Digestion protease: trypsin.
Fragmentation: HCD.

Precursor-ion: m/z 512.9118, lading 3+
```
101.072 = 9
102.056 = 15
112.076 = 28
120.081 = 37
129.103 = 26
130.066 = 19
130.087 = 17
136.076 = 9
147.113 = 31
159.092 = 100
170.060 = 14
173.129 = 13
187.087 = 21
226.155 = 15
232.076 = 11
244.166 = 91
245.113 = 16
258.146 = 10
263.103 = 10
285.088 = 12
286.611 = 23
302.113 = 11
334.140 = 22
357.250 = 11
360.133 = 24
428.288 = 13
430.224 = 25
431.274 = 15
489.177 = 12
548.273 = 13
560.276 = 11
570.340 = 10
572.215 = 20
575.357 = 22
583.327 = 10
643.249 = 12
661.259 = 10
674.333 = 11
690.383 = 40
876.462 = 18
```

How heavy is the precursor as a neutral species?
The neutral mass is 1535.714 Da, from (m/z − 1.00728) × 3.

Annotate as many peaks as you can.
[(147.113, "y1 +K"), (244.166, "y2 +P"), (357.250, "y3 +L"), (428.288, "y4 +A"), (575.357, "y5 +F"), (690.383, "y6 +D"), (876.462, "y7 +W"), (232.076, "b2 +C[Carbamidomethyl]A"), (360.133, "b3 +Q"), (489.177, "b4 +E"), (661.259, "b6 +TA"), (129.103, "y1-18"), (130.087, "y1-17"), (226.155, "y2-18"), (430.224, "y7-17^2+"), (572.215, "b5-18"), (643.249, "b6-18"), (263.103, "internal-DF"), (302.113, "internal-WD"), (334.140, "internal-DFA"), (101.072, "Q immonium"), (102.056, "E immonium"), (120.081, "F immonium"), (159.092, "W immonium")]

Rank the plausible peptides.
- C[Carbamidomethyl]AQETAWDFALPK	0.99

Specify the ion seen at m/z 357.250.
The signal at m/z 357.250 corresponds to y3, namely the last 3 residues (LPK), charge 1+.

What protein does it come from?
Calcium uptake protein 1, mitochondrial (MICU1, Q9BPX6), residues 463 to 475.

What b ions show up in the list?
b2, b3, b4 and b6.

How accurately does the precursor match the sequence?
Expected m/z 512.9099; deviation +3.7 ppm.